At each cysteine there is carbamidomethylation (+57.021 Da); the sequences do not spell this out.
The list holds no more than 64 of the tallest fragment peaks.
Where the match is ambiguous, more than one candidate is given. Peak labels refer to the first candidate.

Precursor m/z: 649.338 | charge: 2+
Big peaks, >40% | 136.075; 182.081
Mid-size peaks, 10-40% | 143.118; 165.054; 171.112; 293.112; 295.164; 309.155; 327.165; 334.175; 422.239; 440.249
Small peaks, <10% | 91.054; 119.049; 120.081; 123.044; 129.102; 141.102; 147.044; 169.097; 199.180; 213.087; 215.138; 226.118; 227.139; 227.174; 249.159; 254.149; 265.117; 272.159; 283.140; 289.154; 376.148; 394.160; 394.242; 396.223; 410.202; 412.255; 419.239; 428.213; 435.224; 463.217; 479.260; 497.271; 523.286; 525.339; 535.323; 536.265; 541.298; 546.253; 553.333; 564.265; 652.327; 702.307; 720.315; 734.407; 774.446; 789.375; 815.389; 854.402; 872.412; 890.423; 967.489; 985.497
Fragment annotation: y1 (182.081), y2 (295.164), y7 (734.407), b2 (171.112), b3 (334.175), b4 (463.217), b5 (564.265), b8 (789.375), b9 (890.423), b5-H2O (546.253), b9-H2O (872.412), b10-H2O (985.497), a2 (143.118), a4 (435.224), PA-CO internal (141.102), PA internal (169.097), IL-CO internal (199.180), TI internal (215.138), PAG internal (226.118), IL internal (227.174), GTI-H2O internal (254.149), YE-CO internal (265.117), GTI internal (272.159), YE internal (293.112), TPAG internal (327.165), YET-H2O internal (376.148), YET internal (394.160), PAGTI internal (440.249), PAGTIL internal (553.333), Imm-Y (136.075)
Best hit: GIYETPAGTILY - high
Elemental formula: C61H92N12O19
Intensity explained: 70%
Bonds covered: 8 of 11
Peptide ends: one end was not made by the enzyme
Order not shown by the fragments: G1-I2, P6-G8

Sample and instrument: Experimental condition: genotype: wild type; material: liver. The sample was digested using trypsin. Fragmentation used: HCD.